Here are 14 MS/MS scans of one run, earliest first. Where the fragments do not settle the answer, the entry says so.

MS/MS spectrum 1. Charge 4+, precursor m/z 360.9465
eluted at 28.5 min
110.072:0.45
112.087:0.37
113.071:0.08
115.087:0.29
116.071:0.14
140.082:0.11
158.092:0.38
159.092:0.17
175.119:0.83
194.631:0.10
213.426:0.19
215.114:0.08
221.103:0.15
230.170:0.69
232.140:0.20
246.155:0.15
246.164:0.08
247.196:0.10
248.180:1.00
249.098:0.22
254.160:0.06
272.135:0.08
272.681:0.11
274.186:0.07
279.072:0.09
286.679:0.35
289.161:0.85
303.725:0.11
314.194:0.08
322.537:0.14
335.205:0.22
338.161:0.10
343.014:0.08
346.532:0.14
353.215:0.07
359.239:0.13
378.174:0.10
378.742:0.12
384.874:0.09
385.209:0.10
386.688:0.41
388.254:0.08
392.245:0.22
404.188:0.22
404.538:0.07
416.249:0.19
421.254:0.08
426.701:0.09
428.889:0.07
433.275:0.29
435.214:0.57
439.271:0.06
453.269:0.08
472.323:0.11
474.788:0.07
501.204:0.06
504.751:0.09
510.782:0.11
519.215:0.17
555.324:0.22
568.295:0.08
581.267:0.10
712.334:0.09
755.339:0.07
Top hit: (+229.16)-WRPPRDDGGR 99%
Calculated monoisotopic mass: 1439.7585 Da; Matched intensity: 59%
What each peak is:
289.161 → y3
175.119 → y1
230.170 → intact tag
435.214 → y8^2
386.688 → y7^2
158.092 → y1-17
112.087 → immonium R-17
286.679 → b2^2
555.324 → b2-17
335.205 → b3^2
404.188 → y4
232.140 → y2
416.249 → b1
159.092 → immonium W
519.215 → y5
346.532 → b6^3
510.782 → b6-17^2
385.209 → b7^3 M+1
581.267 → int. PPRDD
378.174 → y7-17^2
338.161 → y6^2
504.751 → y9-17^2
426.701 → y8-17^2
384.874 → b7^3
568.295 → b7-17^2
215.114 → y2-17
388.254 → a1
453.269 → b5-17^2
272.135 → y3-17
755.339 → y7-17
501.204 → y5-18
254.160 → int. RP

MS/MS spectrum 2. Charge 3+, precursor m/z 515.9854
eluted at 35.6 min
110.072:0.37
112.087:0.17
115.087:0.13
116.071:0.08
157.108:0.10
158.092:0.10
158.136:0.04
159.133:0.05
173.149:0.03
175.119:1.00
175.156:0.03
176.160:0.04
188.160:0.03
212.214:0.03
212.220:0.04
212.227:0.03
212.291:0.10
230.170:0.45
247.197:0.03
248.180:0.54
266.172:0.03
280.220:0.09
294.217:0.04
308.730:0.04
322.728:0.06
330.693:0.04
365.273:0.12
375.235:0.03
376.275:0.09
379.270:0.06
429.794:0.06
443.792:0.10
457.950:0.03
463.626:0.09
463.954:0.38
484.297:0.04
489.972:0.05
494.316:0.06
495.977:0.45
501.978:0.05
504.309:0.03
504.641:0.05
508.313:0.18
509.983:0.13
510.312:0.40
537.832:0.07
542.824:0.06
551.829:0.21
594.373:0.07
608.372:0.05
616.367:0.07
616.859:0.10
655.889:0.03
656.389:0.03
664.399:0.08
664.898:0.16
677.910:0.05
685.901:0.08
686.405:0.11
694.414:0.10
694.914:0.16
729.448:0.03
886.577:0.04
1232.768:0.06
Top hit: (+229.16)-K(+229.16)GIEESLRR 99%
Calculated monoisotopic mass: 1544.9404 Da; Matched intensity: 43%
What each peak is:
175.119 → y1
230.170 → intact tag
510.312 → prec-17^3
551.829 → b6^2
508.313 → b5^2
112.087 → immonium R-17
509.983 → prec-18^3
158.092 → y1-17
157.108 → y1-18
443.792 → b4^2
379.270 → b3^2
542.824 → b6-18^2
322.728 → b2^2
677.910 → b8-17^2
608.372 → b7^2
294.217 → b1^2
330.693 → y5^2
886.577 → b4
266.172 → y4^2

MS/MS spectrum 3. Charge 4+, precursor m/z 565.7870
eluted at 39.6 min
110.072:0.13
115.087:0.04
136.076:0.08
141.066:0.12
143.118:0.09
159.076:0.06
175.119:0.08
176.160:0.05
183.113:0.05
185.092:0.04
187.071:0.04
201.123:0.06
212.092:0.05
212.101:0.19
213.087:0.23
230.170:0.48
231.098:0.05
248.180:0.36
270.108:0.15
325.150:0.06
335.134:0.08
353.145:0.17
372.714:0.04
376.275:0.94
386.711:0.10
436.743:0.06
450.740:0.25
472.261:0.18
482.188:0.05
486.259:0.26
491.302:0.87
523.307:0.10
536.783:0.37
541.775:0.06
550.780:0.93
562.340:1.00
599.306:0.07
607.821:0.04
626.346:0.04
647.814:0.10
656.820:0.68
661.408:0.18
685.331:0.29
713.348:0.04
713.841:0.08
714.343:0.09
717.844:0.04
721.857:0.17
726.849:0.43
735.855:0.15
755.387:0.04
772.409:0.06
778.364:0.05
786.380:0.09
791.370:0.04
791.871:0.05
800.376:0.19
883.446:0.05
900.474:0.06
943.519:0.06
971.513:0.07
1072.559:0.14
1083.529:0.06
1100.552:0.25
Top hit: (+229.16)-QREEQAEPDGTEVADK(+229.16) 99%
Calculated monoisotopic mass: 2259.1385 Da; Matched intensity: 75%
What each peak is:
562.340 → y3
376.275 → y1
550.780 → b7^2
491.302 → y2
656.820 → b9^2
230.170 → intact tag
726.849 → b11-18^2
685.331 → b10^2
486.259 → b6^2
450.740 → b5^2
1100.552 → b7
213.087 → int. PD
800.376 → b12^2
661.408 → y4
270.108 → int. PDG
735.855 → b11^2
1072.559 → a7
141.066 → int. GT-18
647.814 → b9-18^2
386.711 → b4^2
599.306 → b8^2
971.513 → b6
541.775 → b7-18^2
1083.529 → b7-17
943.519 → a6
900.474 → b5
772.409 → b4
159.076 → int. GT
791.871 → b12-18^2 M+1
883.446 → b5-17
231.098 → int. TE
626.346 → b3-17
791.370 → b12-18^2
185.092 → int. PD-28
755.387 → b4-17
187.071 → int. AD

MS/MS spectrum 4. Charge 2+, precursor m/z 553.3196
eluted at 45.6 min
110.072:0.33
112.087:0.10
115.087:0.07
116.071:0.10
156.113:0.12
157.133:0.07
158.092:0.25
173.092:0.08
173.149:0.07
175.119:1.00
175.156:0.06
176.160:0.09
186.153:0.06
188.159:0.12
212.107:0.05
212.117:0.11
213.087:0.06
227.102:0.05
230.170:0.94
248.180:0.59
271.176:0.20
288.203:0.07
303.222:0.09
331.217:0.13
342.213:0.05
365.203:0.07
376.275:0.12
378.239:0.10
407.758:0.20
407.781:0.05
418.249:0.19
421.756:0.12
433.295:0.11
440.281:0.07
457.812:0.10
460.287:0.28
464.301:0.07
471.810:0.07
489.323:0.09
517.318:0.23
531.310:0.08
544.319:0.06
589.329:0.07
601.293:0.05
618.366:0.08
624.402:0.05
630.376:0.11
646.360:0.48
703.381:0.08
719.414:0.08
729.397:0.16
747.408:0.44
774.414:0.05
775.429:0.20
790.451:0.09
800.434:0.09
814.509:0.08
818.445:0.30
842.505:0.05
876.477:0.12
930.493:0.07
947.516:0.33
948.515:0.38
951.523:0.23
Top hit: (+229.16)-TSVETALR 99%
Calculated monoisotopic mass: 1104.6342 Da; Matched intensity: 55%
What each peak is:
175.119 → y1
230.170 → intact tag
646.360 → b4
747.408 → b5
818.445 → b6
460.287 → y4
158.092 → y1-17
517.318 → b3
775.429 → y7
271.176 → y2-17
418.249 → b2
729.397 → b5-18
331.217 → b1
112.087 → immonium R-17
800.434 → b6-18
303.222 → a1
489.323 → a3
790.451 → a6
719.414 → a5
173.092 → int. TA
618.366 → a4
288.203 → y2
589.329 → y5
544.319 → prec-18^2
342.213 → y3-17

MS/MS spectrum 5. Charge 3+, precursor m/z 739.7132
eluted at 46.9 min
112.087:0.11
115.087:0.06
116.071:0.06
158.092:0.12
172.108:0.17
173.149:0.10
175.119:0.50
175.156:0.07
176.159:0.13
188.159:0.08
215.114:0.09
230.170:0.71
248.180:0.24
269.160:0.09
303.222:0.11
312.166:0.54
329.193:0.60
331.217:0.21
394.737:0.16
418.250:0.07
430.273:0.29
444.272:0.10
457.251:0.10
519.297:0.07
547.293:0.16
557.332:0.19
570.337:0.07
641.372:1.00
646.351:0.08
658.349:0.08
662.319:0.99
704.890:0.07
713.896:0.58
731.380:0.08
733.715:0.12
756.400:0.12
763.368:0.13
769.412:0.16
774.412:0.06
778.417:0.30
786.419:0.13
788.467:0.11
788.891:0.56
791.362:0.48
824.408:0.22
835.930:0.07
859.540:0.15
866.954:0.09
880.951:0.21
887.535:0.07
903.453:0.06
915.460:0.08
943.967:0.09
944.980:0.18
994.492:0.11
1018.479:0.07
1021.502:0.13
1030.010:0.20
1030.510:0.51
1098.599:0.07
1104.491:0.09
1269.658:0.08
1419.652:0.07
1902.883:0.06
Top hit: (+229.16)-TSEDEPSEK(+229.16)DALQPGR 99%
Calculated monoisotopic mass: 2216.1326 Da; Matched intensity: 72%
What each peak is:
641.372 → y6
662.319 → b4
230.170 → intact tag
329.193 → y3
713.896 → y11^2
788.891 → b10^2
312.166 → y3-17
175.119 → y1
791.362 → b5
778.417 → y12^2
824.408 → b11^2
880.951 → b12^2
331.217 → b1
557.332 → y8^2
944.980 → b13^2
547.293 → b3
769.412 → y12-18^2
786.419 → int. PSEK(+229.16)D
763.368 → a5
756.400 → y7
733.715 → prec-18^3
158.092 → y1-17
303.222 → a1
112.087 → immonium R-17
457.251 → y4
215.114 → y2-17
943.967 → y15^2
1104.491 → b8
731.380 → b9^2
835.930 → y13^2
418.250 → b2
519.297 → a3
570.337 → y5
704.890 → y11-18^2

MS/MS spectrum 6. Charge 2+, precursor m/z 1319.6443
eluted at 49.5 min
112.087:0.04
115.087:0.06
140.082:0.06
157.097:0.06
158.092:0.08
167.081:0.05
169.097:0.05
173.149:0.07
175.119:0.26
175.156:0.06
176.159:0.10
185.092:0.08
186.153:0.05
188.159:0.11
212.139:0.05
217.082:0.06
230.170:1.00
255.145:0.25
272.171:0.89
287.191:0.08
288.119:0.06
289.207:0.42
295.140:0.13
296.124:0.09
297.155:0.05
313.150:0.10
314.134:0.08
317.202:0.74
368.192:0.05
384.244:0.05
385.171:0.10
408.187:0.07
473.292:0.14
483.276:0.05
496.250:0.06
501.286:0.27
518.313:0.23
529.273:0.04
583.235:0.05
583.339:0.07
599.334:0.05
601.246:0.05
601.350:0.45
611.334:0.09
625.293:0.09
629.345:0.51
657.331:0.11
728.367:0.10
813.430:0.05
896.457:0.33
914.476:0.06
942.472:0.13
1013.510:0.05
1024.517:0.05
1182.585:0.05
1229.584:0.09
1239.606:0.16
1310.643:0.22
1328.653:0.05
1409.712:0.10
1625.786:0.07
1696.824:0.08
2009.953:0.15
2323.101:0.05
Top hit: (+229.16)-SPSQPSEASEVAGGTQPAAGAQEPR 99%
Calculated monoisotopic mass: 2637.2833 Da; Matched intensity: 86%; Species: Equus caballus
What each peak is:
230.170 → intact tag
272.171 → y2
317.202 → b1
629.345 → b4
601.350 → a4
289.207 → a1
896.457 → y9
501.286 → b3
175.119 → y1
255.145 → y2-17
1310.643 → y14
1239.606 → y13
2009.953 → y21
473.292 → a3
295.140 → int. PSQ-18
942.472 → b7
657.331 → y6
385.171 → int. PSEA
728.367 → y7
1409.712 → y15
313.150 → int. PSQ
611.334 → b4-18
296.124 → int. PSE-18
1229.584 → b10
158.092 → y1-17
185.092 → int. PS
314.134 → int. PSE
1696.824 → y18
1625.786 → y17
288.119 → int. SEA
217.082 → int. SE
157.097 → int. PS-28
914.476 → a7
496.250 → int. PAAGAQ
368.192 → int. QPAA
1013.510 → b8
1328.653 → b11
297.155 → int. QPA
483.276 → b3-18
1182.585 → y12
167.081 → int. PS-18
169.097 → int. PA
813.430 → b6
601.246 → int. PSEASE
1024.517 → y10
529.273 → y4
112.087 → immonium R-17

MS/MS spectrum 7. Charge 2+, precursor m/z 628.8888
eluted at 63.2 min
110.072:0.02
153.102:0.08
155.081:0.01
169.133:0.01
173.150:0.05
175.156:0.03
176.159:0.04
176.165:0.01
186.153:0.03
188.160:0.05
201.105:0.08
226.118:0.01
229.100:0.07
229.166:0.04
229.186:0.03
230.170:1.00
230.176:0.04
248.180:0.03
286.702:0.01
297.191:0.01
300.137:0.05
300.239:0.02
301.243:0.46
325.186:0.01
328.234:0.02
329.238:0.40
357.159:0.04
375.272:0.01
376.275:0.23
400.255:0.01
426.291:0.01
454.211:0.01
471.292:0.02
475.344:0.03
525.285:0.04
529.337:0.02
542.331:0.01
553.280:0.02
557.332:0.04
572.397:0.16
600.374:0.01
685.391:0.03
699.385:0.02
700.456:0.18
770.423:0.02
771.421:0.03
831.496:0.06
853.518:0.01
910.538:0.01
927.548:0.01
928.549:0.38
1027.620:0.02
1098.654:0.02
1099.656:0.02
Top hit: (+229.16)-VPMAGPVK(+229.16) 99%
Calculated monoisotopic mass: 1255.7728 Da; Matched intensity: 81%; Species: Equus caballus
What each peak is:
230.170 → intact tag
301.243 → a1
329.238 → b1
928.549 → y7
376.275 → y1
700.456 → y5
572.397 → y3
201.105 → int. PM-28
229.100 → int. PM
831.496 → y6
300.137 → int. PMA
557.332 → b3
357.159 → int. PMAG
685.391 → b5
475.344 → y2
553.280 → int. PMAGPV
529.337 → a3
325.186 → int. AGPV
426.291 → b2
226.118 → int. AGP
155.081 → int. GP
454.211 → int. PMAGP

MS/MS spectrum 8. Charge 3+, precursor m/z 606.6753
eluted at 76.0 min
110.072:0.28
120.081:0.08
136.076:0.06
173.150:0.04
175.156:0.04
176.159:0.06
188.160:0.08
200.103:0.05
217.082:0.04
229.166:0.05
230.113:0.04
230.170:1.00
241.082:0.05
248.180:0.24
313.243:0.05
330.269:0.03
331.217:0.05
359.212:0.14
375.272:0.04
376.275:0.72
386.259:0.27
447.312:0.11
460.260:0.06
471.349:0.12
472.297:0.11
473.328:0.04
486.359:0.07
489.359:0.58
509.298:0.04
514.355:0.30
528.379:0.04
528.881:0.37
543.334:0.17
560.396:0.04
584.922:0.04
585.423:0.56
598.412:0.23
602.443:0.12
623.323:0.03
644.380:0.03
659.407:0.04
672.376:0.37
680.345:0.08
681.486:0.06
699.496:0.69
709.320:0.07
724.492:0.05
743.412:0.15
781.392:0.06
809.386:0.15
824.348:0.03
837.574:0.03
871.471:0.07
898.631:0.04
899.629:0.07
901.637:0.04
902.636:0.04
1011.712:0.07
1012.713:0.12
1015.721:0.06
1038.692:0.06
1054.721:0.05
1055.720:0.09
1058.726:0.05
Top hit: (+229.16)-ELAEAQEDTILK(+229.16) 99%
Calculated monoisotopic mass: 1817.0188 Da; Matched intensity: 46%; Species: Equus caballus
What each peak is:
230.170 → intact tag
376.275 → y1
489.359 → y2
585.423 → y3-17
672.376 → b4
543.334 → b3
743.412 → b5
359.212 → b1
471.349 → y2-18
602.443 → y3
472.297 → b2
871.471 → b6
331.217 → a1
644.380 → a4

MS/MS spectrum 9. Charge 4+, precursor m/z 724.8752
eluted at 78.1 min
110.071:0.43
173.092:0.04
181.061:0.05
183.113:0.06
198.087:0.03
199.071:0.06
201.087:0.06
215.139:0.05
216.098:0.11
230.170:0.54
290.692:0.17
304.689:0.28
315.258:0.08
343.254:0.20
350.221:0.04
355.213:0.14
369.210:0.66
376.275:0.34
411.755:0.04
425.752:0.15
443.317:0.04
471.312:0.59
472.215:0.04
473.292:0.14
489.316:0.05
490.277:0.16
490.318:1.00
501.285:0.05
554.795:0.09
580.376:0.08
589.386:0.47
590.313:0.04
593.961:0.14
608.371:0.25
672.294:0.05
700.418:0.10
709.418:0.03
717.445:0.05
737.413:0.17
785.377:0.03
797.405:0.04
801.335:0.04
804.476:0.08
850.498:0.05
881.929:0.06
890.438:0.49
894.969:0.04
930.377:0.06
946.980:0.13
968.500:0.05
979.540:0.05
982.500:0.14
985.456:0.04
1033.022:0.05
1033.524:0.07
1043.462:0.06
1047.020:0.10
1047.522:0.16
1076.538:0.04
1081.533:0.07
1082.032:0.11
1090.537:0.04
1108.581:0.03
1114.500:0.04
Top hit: (+229.16)-LQHELEEAEERADIAESQVNK(+229.16) 50%; or (+229.16)-IQHELEEAEERADIAESQVNK(+229.16) 50%
What each peak is, taking the likeliest candidate:
490.318 → y2
369.210 → b4^2
471.312 → b2
230.170 → intact tag
890.438 → b13^2
589.386 → y3
110.071 → immonium H
376.275 → y1
304.689 → b3^2
608.371 → b3
343.254 → b1
737.413 → b4
490.277 → b6^2
1047.522 → b16^2 M+1
425.752 → b5^2
593.961 → b13^3
473.292 → y2-17
982.500 → b15^2
946.980 → b14^2
216.098 → int. SQ
1082.032 → b17-17^2
1047.020 → b16^2
700.418 → y4-17
554.795 → b7^2
315.258 → a1
580.376 → a3
804.476 → y5
1081.533 → b17-18^2
201.087 → int. EA
881.929 → b13-17^2
850.498 → b5
717.445 → y4
979.540 → b6
797.405 → b11^2
590.313 → b8^2
443.317 → a2
1090.537 → b17^2
173.092 → int. EA-28
894.969 → y14^2
472.215 → int. ERAD
1108.581 → b7
198.087 → int. SQ-18
709.418 → a4

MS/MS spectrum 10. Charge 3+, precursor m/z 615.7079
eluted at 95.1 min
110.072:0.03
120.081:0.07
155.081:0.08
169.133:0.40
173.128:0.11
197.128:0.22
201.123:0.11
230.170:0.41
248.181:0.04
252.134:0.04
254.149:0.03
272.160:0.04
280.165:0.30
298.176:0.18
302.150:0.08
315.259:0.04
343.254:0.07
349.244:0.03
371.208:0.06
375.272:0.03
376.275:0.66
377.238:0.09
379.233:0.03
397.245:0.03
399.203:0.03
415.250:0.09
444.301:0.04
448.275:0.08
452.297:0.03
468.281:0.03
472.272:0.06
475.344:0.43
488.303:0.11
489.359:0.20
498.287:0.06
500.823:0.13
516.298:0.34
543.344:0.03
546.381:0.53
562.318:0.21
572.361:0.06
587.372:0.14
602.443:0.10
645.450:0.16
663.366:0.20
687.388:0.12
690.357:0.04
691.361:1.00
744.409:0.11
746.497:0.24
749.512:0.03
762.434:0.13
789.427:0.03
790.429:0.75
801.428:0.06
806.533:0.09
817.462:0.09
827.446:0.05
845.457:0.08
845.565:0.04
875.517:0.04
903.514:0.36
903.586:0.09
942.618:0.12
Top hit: (+229.16)-FANEVIPVTVAVK(+229.16) 99%
Calculated monoisotopic mass: 1844.1177 Da; Matched intensity: 72%; Species: Equus caballus
What each peak is:
691.361 → b4
790.429 → b5
376.275 → y1
546.381 → y3
475.344 → y2
230.170 → intact tag
169.133 → int. PV-28
903.514 → b6
280.165 → int. PVT-18
746.497 → y5
197.128 → int. PV
562.318 → b3
663.366 → a4
298.176 → int. PVT
645.450 → y4
762.434 → a5
942.618 → y7
201.123 → int. VT
173.128 → int. VT-28
377.238 → b1
448.275 → b2
120.081 → immonium F
845.565 → y6
875.517 → a6
272.160 → int. TVA
468.281 → int. PVTVA
254.149 → int. TVA-18
349.244 → a1
397.245 → int. PVTV

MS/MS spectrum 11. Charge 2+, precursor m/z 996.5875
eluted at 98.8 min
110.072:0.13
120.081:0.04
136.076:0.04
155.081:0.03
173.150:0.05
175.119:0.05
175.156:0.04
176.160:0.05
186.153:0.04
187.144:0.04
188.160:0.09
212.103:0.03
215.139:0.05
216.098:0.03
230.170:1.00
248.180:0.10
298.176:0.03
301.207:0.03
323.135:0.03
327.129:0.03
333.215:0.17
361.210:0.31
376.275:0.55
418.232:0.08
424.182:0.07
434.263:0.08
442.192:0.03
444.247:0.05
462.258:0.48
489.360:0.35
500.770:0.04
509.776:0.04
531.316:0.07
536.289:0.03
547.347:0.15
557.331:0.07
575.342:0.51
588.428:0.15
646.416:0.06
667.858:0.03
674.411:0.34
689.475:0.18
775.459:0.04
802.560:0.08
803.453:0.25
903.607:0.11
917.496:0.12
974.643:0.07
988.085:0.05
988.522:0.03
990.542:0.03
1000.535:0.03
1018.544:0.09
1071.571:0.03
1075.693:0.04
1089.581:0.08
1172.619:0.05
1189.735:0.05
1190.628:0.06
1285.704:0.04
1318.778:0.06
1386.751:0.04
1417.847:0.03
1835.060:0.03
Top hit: (+229.16)-MTLVENTATLTVLK(+229.16) 99%
Calculated monoisotopic mass: 1991.1742 Da; Matched intensity: 83%; Species: Equus caballus
What each peak is:
230.170 → intact tag
376.275 → y1
575.342 → b3
462.258 → b2
489.360 → y2
674.411 → b4
361.210 → b1
803.453 → b5
689.475 → y4
333.215 → a1
588.428 → y3
547.347 → a3
917.496 → b6
903.607 → y6
1018.544 → b7
802.560 → y5
1089.581 → b8
434.263 → a2
557.331 → b3-18
974.643 → y7
1318.778 → y10
1190.628 → b9
646.416 → a4
1172.619 → b9-18
444.247 → b2-18
215.139 → int. TL
988.085 → prec-17^2
1189.735 → y9
1075.693 → y8
187.144 → int. TL-28
1386.751 → b11-18
1285.704 → b10-18
775.459 → a5
990.542 → a7
216.098 → int. NT
1071.571 → b8-18
1000.535 → b7-18
1417.847 → y11

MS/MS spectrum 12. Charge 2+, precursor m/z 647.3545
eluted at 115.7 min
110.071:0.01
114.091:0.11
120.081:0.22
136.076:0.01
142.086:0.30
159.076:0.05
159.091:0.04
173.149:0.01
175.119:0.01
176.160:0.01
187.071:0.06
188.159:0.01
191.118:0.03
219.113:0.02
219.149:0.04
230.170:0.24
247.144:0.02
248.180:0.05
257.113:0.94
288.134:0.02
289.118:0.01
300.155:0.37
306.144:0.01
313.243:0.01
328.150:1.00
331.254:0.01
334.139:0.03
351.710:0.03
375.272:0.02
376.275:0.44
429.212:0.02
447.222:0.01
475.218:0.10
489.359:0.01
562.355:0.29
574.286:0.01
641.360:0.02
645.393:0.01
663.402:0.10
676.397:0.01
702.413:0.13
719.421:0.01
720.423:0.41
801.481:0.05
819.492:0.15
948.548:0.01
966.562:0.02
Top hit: (+42.01)-VDAFVGTWK(+229.16) 99%
Calculated monoisotopic mass: 1292.6968 Da; Matched intensity: 95%; Species: Equus caballus
What each peak is:
328.150 → b3
257.113 → b2
376.275 → y1
720.423 → y4
300.155 → a3
142.086 → b1
562.355 → y2
230.170 → intact tag
120.081 → immonium F
819.492 → y5
702.413 → y4-18
114.091 → a1
475.218 → b4
663.402 → y3
187.071 → int. DA
801.481 → y5-18
159.076 → int. GT
159.091 → immonium W
219.149 → int. FV-28
351.710 → y4-18^2
334.139 → int. DAF
191.118 → int. AF-28
219.113 → int. AF
247.144 → int. FV
288.134 → int. TW
966.562 → y6
948.548 → y6-18
645.393 → y3-18
447.222 → a4
574.286 → b5

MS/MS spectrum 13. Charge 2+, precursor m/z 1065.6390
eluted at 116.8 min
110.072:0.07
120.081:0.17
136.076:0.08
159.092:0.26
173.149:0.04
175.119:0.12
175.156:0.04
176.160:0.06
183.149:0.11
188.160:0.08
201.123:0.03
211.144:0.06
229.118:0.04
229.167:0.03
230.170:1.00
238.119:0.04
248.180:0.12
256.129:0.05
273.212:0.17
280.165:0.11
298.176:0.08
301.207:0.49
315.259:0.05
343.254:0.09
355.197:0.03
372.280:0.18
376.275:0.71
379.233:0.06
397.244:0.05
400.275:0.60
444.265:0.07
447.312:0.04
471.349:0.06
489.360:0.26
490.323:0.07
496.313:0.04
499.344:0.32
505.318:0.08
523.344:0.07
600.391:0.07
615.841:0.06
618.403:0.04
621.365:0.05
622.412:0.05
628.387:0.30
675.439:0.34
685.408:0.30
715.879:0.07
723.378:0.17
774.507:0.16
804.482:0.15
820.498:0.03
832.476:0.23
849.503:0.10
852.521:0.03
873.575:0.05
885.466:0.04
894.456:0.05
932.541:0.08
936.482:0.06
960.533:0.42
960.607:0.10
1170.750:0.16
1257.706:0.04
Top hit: (+229.16)-AVVEGFQPISVVWLK(+229.16) 99%
Calculated monoisotopic mass: 2129.2654 Da; Matched intensity: 77%; Species: Equus caballus
What each peak is:
230.170 → intact tag
376.275 → y1
400.275 → b2
301.207 → b1
960.533 → b7
675.439 → y3
499.344 → b3
628.387 → b4
685.408 → b5
489.360 → y2
159.092 → immonium W
832.476 → b6
372.280 → a2
273.212 → a1
120.081 → immonium F
774.507 → y4
1170.750 → y8
804.482 → a6
280.165 → int. PIS-18
183.149 → int. PI-28
960.607 → y6
298.176 → int. PIS
932.541 → a7
600.391 → a4
471.349 → a3
211.144 → int. PI
397.244 → int. PISV
873.575 → y5
229.118 → int. VE
496.313 → int. PISVV
1257.706 → b10
201.123 → int. IS

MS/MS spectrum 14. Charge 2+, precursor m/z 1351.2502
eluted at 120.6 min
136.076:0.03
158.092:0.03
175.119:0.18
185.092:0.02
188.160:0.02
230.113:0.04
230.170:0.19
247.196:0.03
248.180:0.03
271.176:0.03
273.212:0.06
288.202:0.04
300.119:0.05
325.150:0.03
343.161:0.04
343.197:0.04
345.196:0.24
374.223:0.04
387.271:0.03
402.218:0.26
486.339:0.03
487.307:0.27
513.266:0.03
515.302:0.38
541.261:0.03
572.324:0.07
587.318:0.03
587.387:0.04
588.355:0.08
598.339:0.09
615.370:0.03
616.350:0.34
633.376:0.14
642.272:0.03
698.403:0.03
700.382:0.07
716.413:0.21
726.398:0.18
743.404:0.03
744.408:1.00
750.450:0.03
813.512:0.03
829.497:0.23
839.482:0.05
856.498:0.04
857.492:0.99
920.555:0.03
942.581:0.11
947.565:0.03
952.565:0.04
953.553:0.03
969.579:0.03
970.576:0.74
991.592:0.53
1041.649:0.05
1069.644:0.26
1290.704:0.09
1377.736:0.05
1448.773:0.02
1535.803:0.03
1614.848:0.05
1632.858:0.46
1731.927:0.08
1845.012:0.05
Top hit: (+229.16)-DGLTQLLVPSASPSDAGLYTVVLR 99%
Calculated monoisotopic mass: 2700.4901 Da; Matched intensity: 91%
What each peak is:
744.408 → b5
857.492 → b6
970.576 → b7
991.592 → y9
1632.858 → y16
515.302 → b3
616.350 → b4
487.307 → a3
402.218 → b2
1069.644 → b8
345.196 → b1
829.497 → a6
716.413 → a5
230.170 → intact tag
726.398 → b5-18
175.119 → y1
942.581 → a7
598.339 → b4-18
1290.704 → y12
1731.927 → y17
588.355 → a4
839.482 → b6-18
1041.649 → a8
1845.012 → y18
1377.736 → y13
1614.848 → y16-18
300.119 → int. PSD
374.223 → a2
343.161 → int. PSAS
343.197 → int. LTQ
230.113 → int. TQ
952.565 → b7-18
288.202 → y2
587.387 → y5
271.176 → y2-17
387.271 → y3
920.555 → y8
1535.803 → y15
486.339 → y4
541.261 → int. PSDAGL
953.553 → b7-17
750.450 → y6
136.076 → immonium Y
158.092 → y1-17
185.092 → int. PS
1448.773 → y14

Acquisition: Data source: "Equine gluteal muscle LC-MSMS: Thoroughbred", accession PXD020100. The material is from Equus caballus. Recorded for this sample: strain: Thoroughbred; material: gluteus medius muscle; mixed groups: 5 RER-susceptible and 5 control horses in one TMT11 multiplex. The digesting enzyme was trypsin. The mass spectrometer used for acquisition was Q Exactive HF.